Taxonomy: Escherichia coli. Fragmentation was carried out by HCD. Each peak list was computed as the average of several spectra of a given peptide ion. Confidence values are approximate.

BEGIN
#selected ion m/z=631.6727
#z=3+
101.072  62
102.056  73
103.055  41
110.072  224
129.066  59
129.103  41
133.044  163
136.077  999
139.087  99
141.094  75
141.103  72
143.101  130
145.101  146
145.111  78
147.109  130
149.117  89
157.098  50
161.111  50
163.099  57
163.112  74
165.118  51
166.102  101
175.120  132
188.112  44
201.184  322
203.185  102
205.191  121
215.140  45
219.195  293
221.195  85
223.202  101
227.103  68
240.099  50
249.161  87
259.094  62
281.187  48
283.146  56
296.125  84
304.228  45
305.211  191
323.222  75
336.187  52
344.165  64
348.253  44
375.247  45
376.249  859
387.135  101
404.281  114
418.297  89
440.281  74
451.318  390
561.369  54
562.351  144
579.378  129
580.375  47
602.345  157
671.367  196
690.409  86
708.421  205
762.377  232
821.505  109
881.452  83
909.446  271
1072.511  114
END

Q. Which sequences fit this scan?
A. [iTRAQ8plex]-APEC[Carbamidomethyl]FYIEQK[iTRAQ8plex], probability 0.99

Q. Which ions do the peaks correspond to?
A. 451.318 = y1, 579.378 = y2, 708.421 = y3, 821.505 = y4, 376.249 = b1, 602.345 = b3, 762.377 = b4, 909.446 = b5, 1072.511 = b6, 561.369 = y2-H2O, 562.351 = y2-NH3, 690.409 = y3-H2O, 348.253 = a1, 881.452 = a5, 227.103 = PE internal, 387.135 = PEC[Carbamidomethyl] internal, 101.072 = imm(Q), 102.056 = imm(E), 133.044 = imm(C(cam)), 136.077 = imm(Y), 305.211 = cleaved tag, 580.375 = y2 isotope

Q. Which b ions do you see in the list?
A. b1, b3, b4, b5 and b6.

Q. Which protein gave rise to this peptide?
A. NADP-dependent malic enzyme (maeB, P76558), residues 140 to 149.